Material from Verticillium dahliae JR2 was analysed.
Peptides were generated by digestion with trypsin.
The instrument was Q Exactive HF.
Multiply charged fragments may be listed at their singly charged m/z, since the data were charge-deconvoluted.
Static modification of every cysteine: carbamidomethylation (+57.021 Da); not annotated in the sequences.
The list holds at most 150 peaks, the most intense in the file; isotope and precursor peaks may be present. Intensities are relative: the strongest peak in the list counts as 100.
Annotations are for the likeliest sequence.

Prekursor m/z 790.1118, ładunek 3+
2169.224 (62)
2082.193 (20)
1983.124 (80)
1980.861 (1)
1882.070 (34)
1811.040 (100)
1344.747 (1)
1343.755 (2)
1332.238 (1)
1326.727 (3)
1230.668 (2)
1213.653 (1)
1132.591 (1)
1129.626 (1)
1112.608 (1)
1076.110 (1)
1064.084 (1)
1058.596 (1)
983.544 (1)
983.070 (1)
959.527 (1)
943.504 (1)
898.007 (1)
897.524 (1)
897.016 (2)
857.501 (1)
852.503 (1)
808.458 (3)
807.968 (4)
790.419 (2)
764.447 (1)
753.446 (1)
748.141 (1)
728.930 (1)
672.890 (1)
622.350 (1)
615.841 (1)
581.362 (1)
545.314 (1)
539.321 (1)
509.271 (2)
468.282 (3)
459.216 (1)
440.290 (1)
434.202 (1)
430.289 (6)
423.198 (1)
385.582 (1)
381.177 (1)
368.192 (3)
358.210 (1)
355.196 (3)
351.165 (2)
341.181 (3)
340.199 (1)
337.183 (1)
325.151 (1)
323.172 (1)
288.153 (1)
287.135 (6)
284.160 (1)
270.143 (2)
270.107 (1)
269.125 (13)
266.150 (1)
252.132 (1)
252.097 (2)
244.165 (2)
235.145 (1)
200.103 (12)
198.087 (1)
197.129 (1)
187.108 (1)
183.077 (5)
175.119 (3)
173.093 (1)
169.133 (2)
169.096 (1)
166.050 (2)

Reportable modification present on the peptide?
None.

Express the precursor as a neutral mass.
The neutral mass is 2367.314 Da, from (m/z − 1.00728) × 3.

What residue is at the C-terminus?
R (arginine).

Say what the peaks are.
y1 +R 175.119
y3 +VR 430.289
y4 +D 545.314
y8 959.527
y9 +V 1058.596
y10 +A 1129.626
y11 +T 1230.668
y11²⁺ 615.841
y12 +I 1343.755
y13²⁺ +I 728.930
y14²⁺ +A 764.447
y15²⁺ +S 807.968
y16²⁺ +V 857.501
y17 +P 1811.040
y18 +A 1882.070
y19 +T 1983.124
y20 +V 2082.193
y21 +S 2169.224
b2 +AQ 200.103
b3 +S 287.135
y10-NH3 1112.608
y11-NH3 1213.653
y12-NH3 1326.727
y17-H2O²⁺ 897.016
y19-H2O²⁺ 983.070
y19-NH3²⁺ 983.544
y21-H2O²⁺ 1076.110
b2-NH3 183.077
b3-H2O 269.125
b3-NH3 270.107
b4-H2O 368.192
internal AP 169.096
internal PV-CO 169.133
internal TA 173.093
internal SV 187.108
internal PV 197.129
internal PVS-H2O 266.150
internal TAP 270.143
internal PVS 284.160
internal SVT 288.153
internal APVS 355.196
internal PVSAI 468.282
internal PVSAII 581.362
y17-H2O²⁺ isotope 897.524
y12 isotope 1344.747

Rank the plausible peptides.
AQSVTAPVSAIITAVSVVEDVRR - near certain